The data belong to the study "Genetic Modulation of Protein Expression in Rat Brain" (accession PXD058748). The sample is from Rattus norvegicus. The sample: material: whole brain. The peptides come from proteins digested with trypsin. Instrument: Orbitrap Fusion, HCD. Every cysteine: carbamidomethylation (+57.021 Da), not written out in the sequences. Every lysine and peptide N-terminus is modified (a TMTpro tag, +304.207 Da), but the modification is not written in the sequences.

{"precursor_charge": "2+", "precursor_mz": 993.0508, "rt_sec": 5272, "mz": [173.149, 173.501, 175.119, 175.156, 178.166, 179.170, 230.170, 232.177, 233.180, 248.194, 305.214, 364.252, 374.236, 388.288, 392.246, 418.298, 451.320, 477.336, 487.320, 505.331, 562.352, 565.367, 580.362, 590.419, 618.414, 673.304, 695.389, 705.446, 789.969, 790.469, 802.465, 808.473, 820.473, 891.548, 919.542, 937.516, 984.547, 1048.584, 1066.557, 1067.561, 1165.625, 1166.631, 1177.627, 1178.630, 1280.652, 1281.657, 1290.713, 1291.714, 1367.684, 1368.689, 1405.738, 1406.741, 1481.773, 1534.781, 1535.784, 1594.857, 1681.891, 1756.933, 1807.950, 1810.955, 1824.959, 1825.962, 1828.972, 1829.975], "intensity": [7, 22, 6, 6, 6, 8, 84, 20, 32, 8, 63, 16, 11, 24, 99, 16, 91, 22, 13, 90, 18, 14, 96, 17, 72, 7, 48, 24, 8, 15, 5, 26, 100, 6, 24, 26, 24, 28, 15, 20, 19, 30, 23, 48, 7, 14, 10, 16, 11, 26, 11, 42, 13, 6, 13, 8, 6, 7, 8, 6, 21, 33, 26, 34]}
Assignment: SLLSDVEELDEK 99%
Formula: C74[13C]14H147N15[15N]4O31 | Intensity explained: 61%
Fragment matches: tag ion = 305.214; a1 = 364.252; b1 = 392.246; y1 = 451.320; a2 = 477.336; b2-H2O = 487.320; b2 = 505.331; y2-H2O = 562.352; y2 = 580.362; a3 = 590.419; b3 = 618.414; y3 = 695.389; b4 = 705.446; y4-H2O = 790.469; b5-H2O = 802.465; y4 = 808.473; b5 = 820.473; a6 = 891.548; b6 = 919.542; y5 = 937.516; b7 = 1048.584; y6 = 1066.557; y6 isotope = 1067.561; y7 = 1165.625; b8 = 1177.627; y8 = 1280.652; b9 = 1290.713; y9 = 1367.684; b10 = 1405.738; b11 = 1534.781